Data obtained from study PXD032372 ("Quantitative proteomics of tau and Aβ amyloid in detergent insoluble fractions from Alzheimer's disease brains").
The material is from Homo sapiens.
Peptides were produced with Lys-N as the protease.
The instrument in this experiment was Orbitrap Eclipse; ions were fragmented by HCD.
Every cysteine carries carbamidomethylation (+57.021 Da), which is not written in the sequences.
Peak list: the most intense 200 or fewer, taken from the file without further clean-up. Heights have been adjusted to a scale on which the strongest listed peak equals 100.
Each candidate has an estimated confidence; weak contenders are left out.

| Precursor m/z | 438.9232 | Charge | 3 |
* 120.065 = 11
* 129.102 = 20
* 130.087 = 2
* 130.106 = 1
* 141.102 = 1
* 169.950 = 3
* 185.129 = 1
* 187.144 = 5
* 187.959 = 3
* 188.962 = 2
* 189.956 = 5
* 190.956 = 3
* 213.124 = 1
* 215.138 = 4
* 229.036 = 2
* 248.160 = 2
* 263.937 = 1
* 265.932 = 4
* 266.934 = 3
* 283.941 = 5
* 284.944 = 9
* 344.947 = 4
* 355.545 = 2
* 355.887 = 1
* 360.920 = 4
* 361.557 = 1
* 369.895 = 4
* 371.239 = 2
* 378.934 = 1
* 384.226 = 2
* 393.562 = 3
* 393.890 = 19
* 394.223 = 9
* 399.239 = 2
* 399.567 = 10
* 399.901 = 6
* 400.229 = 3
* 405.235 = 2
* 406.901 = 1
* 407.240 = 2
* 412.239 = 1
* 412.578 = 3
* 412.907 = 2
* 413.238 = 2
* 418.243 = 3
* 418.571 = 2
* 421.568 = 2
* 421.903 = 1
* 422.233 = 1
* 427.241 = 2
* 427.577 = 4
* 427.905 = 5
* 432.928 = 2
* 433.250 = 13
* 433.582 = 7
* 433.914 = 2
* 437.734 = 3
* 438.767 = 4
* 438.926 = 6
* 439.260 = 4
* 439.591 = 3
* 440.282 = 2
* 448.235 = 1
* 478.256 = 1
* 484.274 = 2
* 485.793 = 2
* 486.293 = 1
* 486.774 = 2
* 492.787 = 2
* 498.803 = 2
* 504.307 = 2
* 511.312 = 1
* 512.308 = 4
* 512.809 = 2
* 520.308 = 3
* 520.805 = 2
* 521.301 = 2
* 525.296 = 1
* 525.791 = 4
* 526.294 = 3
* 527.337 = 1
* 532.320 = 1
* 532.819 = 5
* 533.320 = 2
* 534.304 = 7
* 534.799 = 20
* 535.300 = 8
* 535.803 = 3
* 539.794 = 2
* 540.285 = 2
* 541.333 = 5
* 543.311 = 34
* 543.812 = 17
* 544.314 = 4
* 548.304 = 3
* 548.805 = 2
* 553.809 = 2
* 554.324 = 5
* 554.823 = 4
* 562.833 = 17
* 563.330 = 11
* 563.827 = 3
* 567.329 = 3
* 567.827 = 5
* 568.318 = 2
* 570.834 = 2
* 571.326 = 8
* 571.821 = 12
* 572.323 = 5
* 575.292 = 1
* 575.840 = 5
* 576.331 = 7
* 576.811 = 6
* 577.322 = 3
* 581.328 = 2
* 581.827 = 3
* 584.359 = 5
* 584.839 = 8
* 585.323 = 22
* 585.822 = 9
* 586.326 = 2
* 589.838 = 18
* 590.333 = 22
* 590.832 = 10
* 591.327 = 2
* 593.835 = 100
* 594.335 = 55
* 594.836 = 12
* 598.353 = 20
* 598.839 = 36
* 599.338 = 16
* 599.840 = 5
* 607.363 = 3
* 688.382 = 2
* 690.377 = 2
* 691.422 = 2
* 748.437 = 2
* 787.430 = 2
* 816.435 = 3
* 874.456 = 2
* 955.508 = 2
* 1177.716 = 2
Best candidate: KTLRQIRQGNT
Probability: 99%
Could also be: -
Modified residues: none; Matched intensity: 49%; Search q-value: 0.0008; Observed mass: 1313.748 Da
Ion assignments:
120.065	y1
575.292	y5
688.382	y6
816.435	y7
486.774	y8(2+)
543.311	y9(2+)
593.835	y10(2+)
541.333	b9(2+)
598.353	b10(2+)
955.508	y8-17
478.256	y8-17(2+)
534.304	y9-18(2+)
534.799	y9-17(2+)
584.839	y10-18(2+)
585.323	y10-17(2+)
213.124	b2-17
504.307	b8-17(2+)
532.320	b9-18(2+)
532.819	b9-17(2+)
589.838	b10-17(2+)
432.928	precursor-18(3+)
433.250	precursor-17(3+)
438.926	precursor(3+)
187.144	internal TL-28
215.138	internal TL
371.239	internal TLR
433.582	precursor-17(3+) isotope
433.914	precursor-17(3+) 2nd isotope
439.260	precursor(3+) isotope
439.591	precursor(3+) 2nd isotope
533.320	b9-17(2+) isotope
535.300	y9-17(2+) isotope
535.803	y9-17(2+) 2nd isotope
543.812	y9(2+) isotope
544.314	y9(2+) 2nd isotope
585.822	y10-17(2+) isotope
586.326	y10-17(2+) 2nd isotope
594.335	y10(2+) isotope
594.836	y10(2+) 2nd isotope